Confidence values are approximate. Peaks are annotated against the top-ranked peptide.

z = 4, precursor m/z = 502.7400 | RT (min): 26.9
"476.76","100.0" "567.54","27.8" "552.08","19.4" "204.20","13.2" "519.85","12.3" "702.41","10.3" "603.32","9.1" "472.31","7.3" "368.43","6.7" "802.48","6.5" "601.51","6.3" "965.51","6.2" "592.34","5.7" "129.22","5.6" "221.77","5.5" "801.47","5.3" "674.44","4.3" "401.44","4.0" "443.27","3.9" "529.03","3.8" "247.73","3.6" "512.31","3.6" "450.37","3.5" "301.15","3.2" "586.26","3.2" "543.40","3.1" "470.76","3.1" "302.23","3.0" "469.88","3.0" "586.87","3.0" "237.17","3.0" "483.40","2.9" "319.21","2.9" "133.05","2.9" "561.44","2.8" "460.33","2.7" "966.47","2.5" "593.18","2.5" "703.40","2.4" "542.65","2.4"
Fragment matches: 204.20: y2 +GK, 319.21: y3 +D, 561.44: y5 +LE, 443.27: b4, 603.32: b5 +C(cam), 702.41: b6 +V, 801.47: b7 +V, 469.88: b8++ +H, 301.15: y3-H2O, 586.26: b5-NH3, 674.44: a6
Putative IDs:
  RGQTC(cam)VVHYTGM(cam)LEDGK	65%
  RGQTC(cam)VVH(cam)YTGMLEDGK	5%
Measured neutral mass: 2006.931 Da

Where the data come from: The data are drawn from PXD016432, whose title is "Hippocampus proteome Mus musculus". The origin of the sample is Mus musculus. Digest: trypsin. Instrument used: Orbitrap Fusion ETD. Fragmentation used: HCD. Low-resolution MS/MS; allow 0.5 m/z on fragment masses.